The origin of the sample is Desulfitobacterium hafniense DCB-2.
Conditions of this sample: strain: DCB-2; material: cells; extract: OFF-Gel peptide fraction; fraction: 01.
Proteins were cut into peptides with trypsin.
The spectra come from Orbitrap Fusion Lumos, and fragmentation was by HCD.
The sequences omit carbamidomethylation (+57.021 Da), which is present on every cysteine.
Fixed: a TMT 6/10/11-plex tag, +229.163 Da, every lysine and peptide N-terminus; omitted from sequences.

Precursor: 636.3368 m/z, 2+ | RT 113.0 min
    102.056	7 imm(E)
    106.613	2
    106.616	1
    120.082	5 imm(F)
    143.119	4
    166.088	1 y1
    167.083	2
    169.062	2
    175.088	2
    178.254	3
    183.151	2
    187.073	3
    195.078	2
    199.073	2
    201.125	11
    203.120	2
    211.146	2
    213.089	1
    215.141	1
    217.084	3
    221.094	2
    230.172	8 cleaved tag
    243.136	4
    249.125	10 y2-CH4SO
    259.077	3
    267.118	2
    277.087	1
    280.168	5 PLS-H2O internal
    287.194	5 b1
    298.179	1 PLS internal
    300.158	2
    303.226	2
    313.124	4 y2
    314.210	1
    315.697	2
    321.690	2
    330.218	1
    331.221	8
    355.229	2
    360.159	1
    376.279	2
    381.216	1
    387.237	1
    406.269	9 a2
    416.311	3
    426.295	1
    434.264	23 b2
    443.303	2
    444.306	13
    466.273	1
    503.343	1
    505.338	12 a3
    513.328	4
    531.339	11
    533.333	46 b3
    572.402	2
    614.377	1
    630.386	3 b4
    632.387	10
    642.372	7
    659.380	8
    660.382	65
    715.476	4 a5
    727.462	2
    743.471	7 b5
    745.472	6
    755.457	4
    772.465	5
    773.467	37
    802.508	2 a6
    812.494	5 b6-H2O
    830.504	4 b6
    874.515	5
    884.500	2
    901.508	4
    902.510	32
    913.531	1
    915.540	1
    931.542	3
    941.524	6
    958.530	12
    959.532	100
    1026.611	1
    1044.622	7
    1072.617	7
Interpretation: GFVPLSEM[+15.9949]F
ID confidence: firm, 99%
Modifications: oxidation on M8
Molecular formula: C57[13C]4H91N10[15N]O16S
Monoisotopic mass: 1270.6471 Da
Cleavages seen: 8 of 8
Measured neutral mass: 1270.659 Da
Cleavage: one end was not made by the enzyme